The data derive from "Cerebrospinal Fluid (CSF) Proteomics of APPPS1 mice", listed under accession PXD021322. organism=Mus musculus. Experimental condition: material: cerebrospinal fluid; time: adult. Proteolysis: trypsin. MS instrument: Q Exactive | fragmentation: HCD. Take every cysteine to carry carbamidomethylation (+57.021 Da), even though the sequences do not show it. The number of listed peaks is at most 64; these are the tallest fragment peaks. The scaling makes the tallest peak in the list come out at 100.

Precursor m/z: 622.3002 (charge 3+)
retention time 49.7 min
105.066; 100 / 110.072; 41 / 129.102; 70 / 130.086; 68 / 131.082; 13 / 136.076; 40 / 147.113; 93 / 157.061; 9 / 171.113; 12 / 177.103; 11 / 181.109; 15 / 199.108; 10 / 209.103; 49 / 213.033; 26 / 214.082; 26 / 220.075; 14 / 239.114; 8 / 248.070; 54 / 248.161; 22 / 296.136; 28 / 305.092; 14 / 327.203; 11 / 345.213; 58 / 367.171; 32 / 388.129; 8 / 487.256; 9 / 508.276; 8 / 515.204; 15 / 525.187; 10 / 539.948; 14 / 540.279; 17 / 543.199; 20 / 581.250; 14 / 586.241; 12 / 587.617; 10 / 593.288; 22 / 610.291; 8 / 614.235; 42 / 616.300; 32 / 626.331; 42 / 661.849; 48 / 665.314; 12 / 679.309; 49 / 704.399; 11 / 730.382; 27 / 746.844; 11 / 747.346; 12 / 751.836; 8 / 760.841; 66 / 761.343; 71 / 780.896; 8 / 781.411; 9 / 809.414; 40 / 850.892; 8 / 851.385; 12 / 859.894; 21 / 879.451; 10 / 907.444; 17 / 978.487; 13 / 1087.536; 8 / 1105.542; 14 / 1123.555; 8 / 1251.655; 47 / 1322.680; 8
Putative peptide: SCGTHAPYMRPVYPTK
Confidence: very high, 99%
Mods: only the fixed ones
Calculated monoisotopic mass: 1863.8760 Da
Matched intensity: 80%
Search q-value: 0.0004
Source protein: Autotaxin (Enpp2, Q9R1E6)
Protein's organism: Mus musculus
Fragment annotation:
147.113  y1
248.161  y2
345.213  y3
508.276  y4
704.399  y6
1251.655  y10
626.331  y10^2
661.849  y11^2
730.382  y12^2
780.896  y13^2
809.414  y14^2
539.948  y14^3
593.288  y15^3
248.070  b2
305.092  b3
543.199  b5
614.235  b6
581.250  b10^2
679.309  b12^2
760.841  b13^2
859.894  b15^2
129.102  y1-18
130.086  y1-17
327.203  y3-18
388.129  b4-18
525.187  b5-18
751.836  b13-18^2
850.892  b15-18^2
851.385  b15-17^2
220.075  a2
515.204  a5
586.241  a6
616.300  p-18^3
171.113  int(PT-28)
181.109  int(HA-28)
199.108  int(PT)
209.103  int(HA)
239.114  int(TH)
296.136  int(GTH)
367.171  int(GTHA)
110.072  immonium H
136.076  immonium Y
540.279  y14^3+i
761.343  b13^2+i